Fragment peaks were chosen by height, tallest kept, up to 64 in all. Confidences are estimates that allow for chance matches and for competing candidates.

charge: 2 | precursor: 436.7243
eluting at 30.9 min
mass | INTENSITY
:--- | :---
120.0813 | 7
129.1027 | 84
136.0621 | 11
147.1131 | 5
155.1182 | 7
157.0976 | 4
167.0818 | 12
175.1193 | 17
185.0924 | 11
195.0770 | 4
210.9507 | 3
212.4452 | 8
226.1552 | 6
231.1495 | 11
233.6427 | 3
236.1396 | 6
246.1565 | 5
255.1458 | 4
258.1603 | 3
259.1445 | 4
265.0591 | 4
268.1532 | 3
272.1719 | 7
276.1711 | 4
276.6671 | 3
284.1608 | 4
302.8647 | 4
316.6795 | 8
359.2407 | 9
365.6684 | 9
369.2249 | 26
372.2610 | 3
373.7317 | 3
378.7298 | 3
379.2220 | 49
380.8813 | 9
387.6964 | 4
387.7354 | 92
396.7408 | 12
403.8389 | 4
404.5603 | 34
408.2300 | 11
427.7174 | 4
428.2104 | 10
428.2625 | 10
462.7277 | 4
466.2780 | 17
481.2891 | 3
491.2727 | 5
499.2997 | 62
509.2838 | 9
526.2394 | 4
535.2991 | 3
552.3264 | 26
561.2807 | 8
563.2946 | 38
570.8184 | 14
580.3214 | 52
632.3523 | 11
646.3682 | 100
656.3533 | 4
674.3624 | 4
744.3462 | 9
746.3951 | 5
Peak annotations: 120.0813 [imm. F], 175.1193 [y1], 246.1565 [y2], 258.1603 [b2-H2O], 259.1445 [b2-NH3], 276.1711 [b2], 359.2407 [y3], 387.7354 [precursor-H3PO4++], 427.7174 [precursor-H2O++], 428.2104 [precursor-NH3++], 428.2625 [y4-H3PO4], 499.2997 [y5-H3PO4], 526.2394 [y4], 646.3682 [y6-H3PO4], 744.3462 [y6]
Interpretation: KFAS(+79.97)IAR
Probability: 0.99
Other contenders: -
PTMs: phosphorylation on S4; Theoretical neutral mass: 871.4317 Da; Bonds covered: 6 of 6; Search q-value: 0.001; From protein: Muscarinic acetylcholine receptor M4 (CHRM4, P08173); Residues: 376-382; Measured neutral mass: 871.434 Da; Stretches of unproven order: none

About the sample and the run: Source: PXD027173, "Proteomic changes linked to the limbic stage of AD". The sample was prepared from Homo sapiens. Postmortem brain regions affected in the limbic stage of Alzheimer's disease (Braak III-IV) were compared with control brains by global proteomics, acetylation stoichiometry and phosphoproteomics. The regions are total hippocampus, CA1, entorhinal cortex and perirhinal cortex. Only 7 runs are deposited here, all from Alzheimer's disease tissue, mostly phosphoproteome runs. Sample conditions: material: brain tissue, entorhinal cortex; clinical group: Alzheimer's disease (Braak stage III-IV); extract: Fe(III)-IMAC phosphopeptide enrichment. Proteolysis: trypsin. Fragmentation was carried out by HCD, with Q Exactive HF as the instrument.